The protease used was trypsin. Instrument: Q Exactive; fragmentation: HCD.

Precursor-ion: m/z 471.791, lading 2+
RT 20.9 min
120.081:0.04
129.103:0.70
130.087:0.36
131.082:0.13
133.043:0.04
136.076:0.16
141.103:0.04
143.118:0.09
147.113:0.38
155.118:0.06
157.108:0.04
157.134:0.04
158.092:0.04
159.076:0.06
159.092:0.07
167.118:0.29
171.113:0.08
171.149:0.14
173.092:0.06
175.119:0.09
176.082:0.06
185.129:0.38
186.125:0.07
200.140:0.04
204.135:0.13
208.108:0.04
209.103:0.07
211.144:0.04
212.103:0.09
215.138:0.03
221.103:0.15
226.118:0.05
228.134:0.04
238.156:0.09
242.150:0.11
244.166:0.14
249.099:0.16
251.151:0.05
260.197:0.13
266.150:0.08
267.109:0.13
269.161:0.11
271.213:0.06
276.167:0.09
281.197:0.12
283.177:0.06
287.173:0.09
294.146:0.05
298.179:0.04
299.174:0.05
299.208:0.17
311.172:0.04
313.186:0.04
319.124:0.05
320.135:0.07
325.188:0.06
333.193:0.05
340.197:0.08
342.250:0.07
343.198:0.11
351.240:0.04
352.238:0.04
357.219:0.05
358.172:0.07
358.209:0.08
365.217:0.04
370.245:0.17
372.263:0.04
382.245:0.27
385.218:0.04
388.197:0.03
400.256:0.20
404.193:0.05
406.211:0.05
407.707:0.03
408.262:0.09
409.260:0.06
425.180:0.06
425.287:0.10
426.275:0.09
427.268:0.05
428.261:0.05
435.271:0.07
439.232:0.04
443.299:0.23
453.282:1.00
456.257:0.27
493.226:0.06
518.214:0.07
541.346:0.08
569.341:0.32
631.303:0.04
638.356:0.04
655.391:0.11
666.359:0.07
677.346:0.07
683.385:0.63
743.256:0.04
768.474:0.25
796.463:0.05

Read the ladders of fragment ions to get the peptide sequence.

The uncharged mass of the precursor at m/z 471.791 (2+) is 941.567 Da.

b series read N-terminus first; origin at a proton (1.007):
b ion 385.218: +384.211 = a stretch of undetermined residues
b ion 456.257: +71.039 = A
b ion 569.341: +113.084 = L/I
b ion 683.385: +114.044 = N
b ion 796.463: +113.078 = L/I
The last b ion falls 128.10 short of MH+ minus water, which corresponds to K

Together the steps give {384.211}ALNLK, with each open stretch written as its mass. L stands for leucine or isoleucine, which have the same mass.

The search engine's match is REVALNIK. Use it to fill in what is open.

384.211 = REV (calculated 384.212)
Whole peptide: calculated 941.566 Da, measured 941.567.

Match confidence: strong
Ions assigned:
129.103 y1-H2O
683.385 b6
147.113 y1
130.087 y1-NH3
569.341 b5
456.257 b4
768.474 a7
244.166 y4(2+)
260.197 y2
655.391 a6
276.167 b5-H2O(2+)
541.346 a5
666.359 b6-NH3
796.463 b7
428.261 a4
333.193 b6-H2O(2+)
439.232 b4-NH3
385.218 b3